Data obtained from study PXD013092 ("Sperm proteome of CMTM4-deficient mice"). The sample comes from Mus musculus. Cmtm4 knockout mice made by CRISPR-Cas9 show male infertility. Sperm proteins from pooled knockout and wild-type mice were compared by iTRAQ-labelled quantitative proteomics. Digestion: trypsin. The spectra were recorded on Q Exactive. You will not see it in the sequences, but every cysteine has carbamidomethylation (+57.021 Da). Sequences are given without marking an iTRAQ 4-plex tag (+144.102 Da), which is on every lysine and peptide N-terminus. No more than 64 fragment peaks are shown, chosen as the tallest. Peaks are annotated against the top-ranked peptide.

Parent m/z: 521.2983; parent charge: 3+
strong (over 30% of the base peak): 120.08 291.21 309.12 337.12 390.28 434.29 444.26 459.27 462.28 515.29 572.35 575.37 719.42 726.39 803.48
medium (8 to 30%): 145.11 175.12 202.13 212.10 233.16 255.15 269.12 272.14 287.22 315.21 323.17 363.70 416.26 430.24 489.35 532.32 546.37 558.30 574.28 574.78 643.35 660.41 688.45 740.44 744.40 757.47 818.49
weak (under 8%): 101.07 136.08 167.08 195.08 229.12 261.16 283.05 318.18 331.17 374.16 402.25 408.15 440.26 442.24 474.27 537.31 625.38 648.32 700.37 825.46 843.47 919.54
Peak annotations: y1 +R at 175.12, y3 +LN at 402.25, y4 +G at 459.27, y5 +L at 572.35, y6 +F at 719.42, y7 +V at 818.49, y8 +T at 919.54, b2 +EG at 331.17, b3 +I at 444.26, b4 +A at 515.29, b5 +Q at 643.35, b6 +T at 744.40, b7 +V at 843.47, y2-NH3 at 272.14, y4-NH3 at 442.24, b6-H2O at 726.39, b7-H2O at 825.46, a3 at 416.26, int FLG at 318.18, Q immonium at 101.07, F immonium at 120.08, whole tag at 145.11
Proposed peptide: EGIAQTVFLGLNR (99%)
Elemental formula: C67[13C]3H116N19[15N]O20; Theoretical neutral mass: 1560.8746 Da; Bond coverage: 10 of 12